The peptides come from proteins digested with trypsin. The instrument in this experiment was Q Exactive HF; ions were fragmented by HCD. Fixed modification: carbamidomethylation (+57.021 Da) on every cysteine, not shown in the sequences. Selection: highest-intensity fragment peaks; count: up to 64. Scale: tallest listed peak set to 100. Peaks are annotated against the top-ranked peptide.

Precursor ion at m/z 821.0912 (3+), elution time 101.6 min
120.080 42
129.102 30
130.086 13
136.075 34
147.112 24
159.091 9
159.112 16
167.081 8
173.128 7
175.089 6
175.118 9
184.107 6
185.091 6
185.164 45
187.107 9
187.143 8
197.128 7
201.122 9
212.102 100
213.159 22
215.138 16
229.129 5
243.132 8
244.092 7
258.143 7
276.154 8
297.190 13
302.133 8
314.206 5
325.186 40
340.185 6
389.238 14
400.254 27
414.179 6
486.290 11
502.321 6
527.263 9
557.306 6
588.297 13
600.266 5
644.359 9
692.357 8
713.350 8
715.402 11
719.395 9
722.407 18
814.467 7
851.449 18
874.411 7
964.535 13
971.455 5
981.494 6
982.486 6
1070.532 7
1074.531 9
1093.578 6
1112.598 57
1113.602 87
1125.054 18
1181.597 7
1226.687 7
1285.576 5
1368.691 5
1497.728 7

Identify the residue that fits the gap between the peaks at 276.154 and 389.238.
The gap equals 113.084 and corresponds to leucine or isoleucine (L/I), which has a residue mass of 113.084.

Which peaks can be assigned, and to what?
y1 +K at 147.112 | y2 +E at 276.154 | y3 +L at 389.238 | y4 +I at 502.321 | y6 +GY at 722.407 | y7 +E at 851.449 | y8 +I at 964.535 | y9 +E at 1093.578 | y18++ at 981.494 | y19++ +W at 1074.531 | y20++ +T at 1125.054 | y21++ +L at 1181.597 | b2 +VL at 213.159 | b3 +T at 314.206 | b13 at 1368.691 | b14 +E at 1497.728 | y1-H2O at 129.102 | y1-NH3 at 130.086 | y2-H2O at 258.143 | a2 at 185.164 | imm(Y) at 136.075 | imm(W) at 159.091

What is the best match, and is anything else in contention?
VLTWTRPVDDGGAEIEGYILEK, 99%

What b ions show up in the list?
b2, b3, b13 and b14.

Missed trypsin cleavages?
Missed sites: 0.